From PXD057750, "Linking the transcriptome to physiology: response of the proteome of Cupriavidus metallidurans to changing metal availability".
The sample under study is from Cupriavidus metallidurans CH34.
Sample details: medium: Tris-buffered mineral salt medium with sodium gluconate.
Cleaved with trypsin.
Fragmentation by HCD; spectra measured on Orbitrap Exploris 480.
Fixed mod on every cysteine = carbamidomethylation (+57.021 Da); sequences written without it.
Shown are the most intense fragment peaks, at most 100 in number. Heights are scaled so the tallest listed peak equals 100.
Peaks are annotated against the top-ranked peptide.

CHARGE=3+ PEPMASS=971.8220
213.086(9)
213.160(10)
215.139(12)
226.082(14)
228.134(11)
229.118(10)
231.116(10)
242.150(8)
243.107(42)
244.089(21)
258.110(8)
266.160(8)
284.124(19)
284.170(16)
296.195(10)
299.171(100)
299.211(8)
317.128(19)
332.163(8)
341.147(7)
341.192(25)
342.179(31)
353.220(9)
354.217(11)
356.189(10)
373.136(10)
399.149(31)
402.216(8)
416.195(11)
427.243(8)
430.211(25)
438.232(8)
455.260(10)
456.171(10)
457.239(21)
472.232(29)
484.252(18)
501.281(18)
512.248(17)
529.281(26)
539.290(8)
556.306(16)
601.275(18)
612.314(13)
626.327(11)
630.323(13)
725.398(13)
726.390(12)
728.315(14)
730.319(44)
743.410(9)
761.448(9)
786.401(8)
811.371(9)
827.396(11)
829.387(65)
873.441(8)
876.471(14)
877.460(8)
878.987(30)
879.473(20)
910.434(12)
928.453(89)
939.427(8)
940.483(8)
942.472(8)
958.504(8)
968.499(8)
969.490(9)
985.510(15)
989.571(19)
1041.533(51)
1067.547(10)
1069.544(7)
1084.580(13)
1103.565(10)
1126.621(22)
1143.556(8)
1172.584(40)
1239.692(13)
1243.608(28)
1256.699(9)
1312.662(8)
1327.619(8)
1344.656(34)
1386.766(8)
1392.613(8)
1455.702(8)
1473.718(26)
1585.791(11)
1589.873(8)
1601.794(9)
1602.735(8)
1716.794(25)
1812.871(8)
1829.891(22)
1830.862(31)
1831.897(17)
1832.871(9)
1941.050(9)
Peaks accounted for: y2 284.170, y3 341.192, y4 472.232, y5 601.275, y6 730.319, y7 829.387, y8 928.453, y9 1041.533, y10 1172.584, y11 1243.608, y12 1344.656, y13 1473.718, y15 1716.794, y16 1829.891, b3 299.171, b4 430.211, b5 529.281, b6 630.323, b7 743.410, b9 985.510, b10 1084.580, y2-H2O 266.160, y7-H2O 811.371, y8-H2O 910.434, y12-NH3 1327.619, y13-H2O 1455.702, y16-NH3 1812.871, b5-NH3 512.248, b6-H2O 612.314, b7-H2O 725.398, b7-NH3 726.390, b9-NH3 968.499, b10-NH3 1067.547, a4 402.216, a5 501.281, VL internal 213.160, TI internal 215.139, IN internal 228.134, LD internal 229.118, MV internal 231.116, NQ internal 243.107, QE internal 258.110, GQM internal 317.128, MVT internal 332.163, NQV internal 342.179, INQ internal 356.189, DQE internal 373.136, GQMV internal 416.195, INQV internal 455.260, TINQ internal 457.239
Matches:
  LGQMVTINQVLDQETAMIVVEEMGHK (confident, 99%)
Molecular formula: C124H209N33O41S3
Calculated monoisotopic mass: 2912.4446 Da
Precursor mass error: -0.1 ppm
Share of listed intensity explained: 64%
Source protein: Translation initiation factor IF-2 (infB, Q1LLR6)
Position in protein: 427-452
Protein's organism: Cupriavidus metallidurans
Neutral mass: 2912.444 Da
Residues the ladder does not order: L1-Q3, N8-Q9, D12-Q13, H25-K26
Another precursor seems to contribute: TGSITSIQAVYVPADDLTDPSPATTFLHLDSTVVLSR/4 at m/z 972.75, with y7 761.448, y8 876.471, y10 1126.621, y12 1386.766, y18 1941.050